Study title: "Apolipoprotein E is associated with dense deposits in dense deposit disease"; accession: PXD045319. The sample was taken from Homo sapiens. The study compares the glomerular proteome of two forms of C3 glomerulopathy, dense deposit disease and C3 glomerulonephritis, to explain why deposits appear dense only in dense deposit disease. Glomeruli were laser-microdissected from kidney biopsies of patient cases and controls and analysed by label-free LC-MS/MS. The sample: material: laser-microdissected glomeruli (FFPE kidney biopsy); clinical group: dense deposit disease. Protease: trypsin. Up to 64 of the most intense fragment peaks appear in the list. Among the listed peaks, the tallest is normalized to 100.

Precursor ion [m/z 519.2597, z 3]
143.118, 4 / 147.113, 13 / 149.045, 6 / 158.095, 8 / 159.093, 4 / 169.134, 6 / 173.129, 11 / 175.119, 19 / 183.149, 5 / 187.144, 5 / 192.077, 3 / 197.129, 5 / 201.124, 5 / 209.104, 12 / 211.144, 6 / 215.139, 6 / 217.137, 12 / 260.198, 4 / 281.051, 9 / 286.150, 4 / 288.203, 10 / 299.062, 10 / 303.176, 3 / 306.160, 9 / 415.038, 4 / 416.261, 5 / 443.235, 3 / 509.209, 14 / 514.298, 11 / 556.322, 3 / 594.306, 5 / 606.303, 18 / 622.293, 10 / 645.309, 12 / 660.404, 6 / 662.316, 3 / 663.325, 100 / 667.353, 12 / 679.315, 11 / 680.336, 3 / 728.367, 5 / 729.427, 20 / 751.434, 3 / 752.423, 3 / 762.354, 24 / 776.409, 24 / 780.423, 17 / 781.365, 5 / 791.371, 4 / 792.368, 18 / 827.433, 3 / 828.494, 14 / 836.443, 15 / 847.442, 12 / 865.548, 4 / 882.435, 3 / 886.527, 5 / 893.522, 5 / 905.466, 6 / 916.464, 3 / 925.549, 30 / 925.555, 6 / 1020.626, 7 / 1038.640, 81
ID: AHGQDLGTLGSCLQR (0.99)
Modified residues: none | Formula: C63H106N22O22S | Mass error: -0.0 ppm | Matched intensity: 36% | Backbone bonds with an ion: 10 of 14 | Source protein: Collagen alpha-3(IV) chain (COL4A3, Q01955) | Location: 1482-1496 | Species: Homo sapiens | Measured neutral mass: 1554.757 Da | Order not fixed by the main ion series: A1-H2, G3-D5, S11-C12
Fragment assignments: 175.119 [y1], 209.104 [b2], 286.150 [y2-NH3], 303.176 [y2], 416.261 [y3], 509.209 [b5], 606.303 [y5], 622.293 [b6], 645.309 [y6-H2O], 663.325 [y6], 679.315 [b7], 762.354 [b8-H2O], 776.409 [y7], 916.464 [y9-H2O]